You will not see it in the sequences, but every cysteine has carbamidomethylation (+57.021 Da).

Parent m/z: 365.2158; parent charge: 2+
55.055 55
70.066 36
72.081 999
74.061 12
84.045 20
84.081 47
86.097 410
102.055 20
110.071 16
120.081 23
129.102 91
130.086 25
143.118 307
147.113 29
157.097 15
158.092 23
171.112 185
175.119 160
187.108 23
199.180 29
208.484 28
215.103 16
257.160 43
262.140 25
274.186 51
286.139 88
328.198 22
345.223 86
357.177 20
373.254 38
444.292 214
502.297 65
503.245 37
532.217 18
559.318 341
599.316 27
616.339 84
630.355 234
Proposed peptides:
1) VADVAVR: confident
Modified residues: none
Elemental formula: C31H56N10O10
Monoisotopic mass: 728.4181 Da
Share of listed intensity explained: 71%
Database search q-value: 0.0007
Protein match: threonine ammonia-lyase (RAM_44045, A0A9R0UDT4)
Protein positions: 16-22
Precursor neutral mass: 728.417 Da
Order taken from the database: none
Interpreted peaks:
* 175.12 = y1+
* 274.19 = y2+
* 345.22 = y3+
* 444.29 = y4+
* 559.32 = y5+
* 630.36 = y6+
* 171.11 = b2+
* 286.14 = b3+
* 158.09 = y1-NH3+
* 257.16 = y2-NH3+
* 328.20 = y3-NH3+
* 143.12 = a2+
* 187.11 = DV-CO internal
* 215.10 = DV internal
* 357.18 = ADVA internal
* 72.08 = V immonium

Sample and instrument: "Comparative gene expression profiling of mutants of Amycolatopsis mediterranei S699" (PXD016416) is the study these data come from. The biological source of the sample is Amycolatopsis mediterranei S699. Proteome profiling compares wild type Amycolatopsis mediterranei S699 with the mutant DCO#34, which produces 24-desmethylrifamycin B, at 42 h and 96 h of growth to study how rifamycin and its analog are made. A strain that does not produce the analog serves as negative control. Experimental condition: material: cells. The proteins had been digested by trypsin. Run on Q Exactive.